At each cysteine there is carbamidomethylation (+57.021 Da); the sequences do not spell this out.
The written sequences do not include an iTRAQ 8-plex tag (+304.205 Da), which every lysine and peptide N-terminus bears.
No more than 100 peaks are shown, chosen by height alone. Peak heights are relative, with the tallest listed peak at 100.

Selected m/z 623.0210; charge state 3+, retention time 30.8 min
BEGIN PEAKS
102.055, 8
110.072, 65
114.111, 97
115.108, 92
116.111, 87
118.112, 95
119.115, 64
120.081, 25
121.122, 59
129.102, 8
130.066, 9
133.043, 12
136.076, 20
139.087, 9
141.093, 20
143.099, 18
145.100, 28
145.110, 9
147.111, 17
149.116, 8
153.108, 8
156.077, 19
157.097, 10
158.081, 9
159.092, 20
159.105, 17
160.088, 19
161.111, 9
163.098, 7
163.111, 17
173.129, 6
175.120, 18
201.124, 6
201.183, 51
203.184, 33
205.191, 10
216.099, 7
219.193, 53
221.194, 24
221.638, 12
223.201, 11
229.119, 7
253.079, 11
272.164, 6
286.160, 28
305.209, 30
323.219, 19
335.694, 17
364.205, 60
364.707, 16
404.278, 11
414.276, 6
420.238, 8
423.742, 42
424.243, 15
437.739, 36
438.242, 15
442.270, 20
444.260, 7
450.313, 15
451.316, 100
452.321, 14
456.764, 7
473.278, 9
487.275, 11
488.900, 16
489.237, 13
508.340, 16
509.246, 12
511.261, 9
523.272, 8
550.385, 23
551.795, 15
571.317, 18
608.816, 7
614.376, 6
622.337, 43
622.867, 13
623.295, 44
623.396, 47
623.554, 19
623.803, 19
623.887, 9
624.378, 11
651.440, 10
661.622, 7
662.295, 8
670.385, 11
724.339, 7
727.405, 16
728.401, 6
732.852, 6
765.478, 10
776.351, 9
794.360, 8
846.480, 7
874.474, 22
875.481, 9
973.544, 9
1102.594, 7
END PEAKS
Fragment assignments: 451.316 y1, 550.385 y2, 651.440 y3, 765.478 y4, 442.270 b1, 221.638 b1++, 571.317 b2, 286.160 b2++, 670.385 b3, 335.694 b3++, 727.405 b4, 364.205 b4++, 874.474 b5, 437.739 b5++, 973.544 b6, 487.275 b6++, 1102.594 b7, 551.795 b7++, 608.816 b8++, 414.276 a1, 846.480 a5, 102.055 imm E, 110.072 imm H, 114.111 tag reporter, 115.108 tag reporter, 116.111 tag reporter, 118.112 tag reporter, 119.115 tag reporter, 121.122 tag reporter, 364.707 b4++ isotope, 438.242 b5++ isotope, 452.321 y1 isotope, 875.481 b5 isotope
Plausible peptides:
#1 HEVGFVENTVK, near certain
Modifications: only the fixed ones | Molecular formula: C70[13C]14H135N21[15N]2O24 | Precursor mass error: -2.6 ppm | Share of listed intensity explained: 50% | Bond coverage: 10 of 10 | Source protein: Endoplasmic reticulum-Golgi intermediate compartment protein 1 (C7M84_014981, A0A423SS11) | Location: 98-108 | Taxon: Penaeus vannamei | Measured neutral mass: 1866.041 Da | Residues the ladder does not order: none

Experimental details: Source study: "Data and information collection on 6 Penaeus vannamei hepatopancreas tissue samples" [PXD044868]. The sample originates from Penaeus vannamei. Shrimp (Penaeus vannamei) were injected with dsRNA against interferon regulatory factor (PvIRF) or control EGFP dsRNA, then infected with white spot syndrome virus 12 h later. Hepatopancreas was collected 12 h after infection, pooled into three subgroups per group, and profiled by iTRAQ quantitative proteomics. The sample: material: hepatopancreas; treatment: white spot syndrome virus infection; time: 12 h post infection. Protein digestion was performed with trypsin. Instrument = Q Exactive HF.